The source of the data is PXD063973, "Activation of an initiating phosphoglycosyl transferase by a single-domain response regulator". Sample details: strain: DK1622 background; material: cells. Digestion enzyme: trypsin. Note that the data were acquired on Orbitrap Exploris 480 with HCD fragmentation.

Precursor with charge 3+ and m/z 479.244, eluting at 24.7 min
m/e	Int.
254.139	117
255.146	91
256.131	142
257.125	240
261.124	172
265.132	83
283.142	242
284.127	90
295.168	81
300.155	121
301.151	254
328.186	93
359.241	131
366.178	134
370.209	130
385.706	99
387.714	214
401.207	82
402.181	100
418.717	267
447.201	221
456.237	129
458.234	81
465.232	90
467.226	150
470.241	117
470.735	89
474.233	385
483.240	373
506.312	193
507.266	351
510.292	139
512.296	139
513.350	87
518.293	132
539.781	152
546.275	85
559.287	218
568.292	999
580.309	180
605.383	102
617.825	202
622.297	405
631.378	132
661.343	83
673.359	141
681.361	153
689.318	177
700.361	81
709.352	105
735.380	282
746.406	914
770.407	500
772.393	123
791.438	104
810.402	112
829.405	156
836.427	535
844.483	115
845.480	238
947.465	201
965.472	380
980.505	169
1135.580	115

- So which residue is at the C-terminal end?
  H, histidine.

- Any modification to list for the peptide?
  Negative.

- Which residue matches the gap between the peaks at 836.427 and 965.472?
  Difference 129.045, in line with glutamate (E) (residue mass 129.043).

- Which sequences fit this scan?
    NSVGLETLDHLTH, very high, 99%

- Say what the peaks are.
  y4++ 254.139; y2+ 257.125; b3-H2O+ 283.142; b3-NH3+ 284.127; internal GLE 300.155; b3+ 301.151; internal LDH 366.178; y3+ 370.209; internal GLET 401.207; y7++ 418.717; internal TLDH 467.226; y8-H2O++ 474.233; y8++ 483.240; y4+ 507.266; y9++ 539.781; y10-H2O++ 559.287; y10++ 568.292; y11++ 617.825; y5+ 622.297; y12++ 661.343; y6+ 735.380; y7+ 836.427; y8-H2O+ 947.465; y8+ 965.472; y10+ 1135.580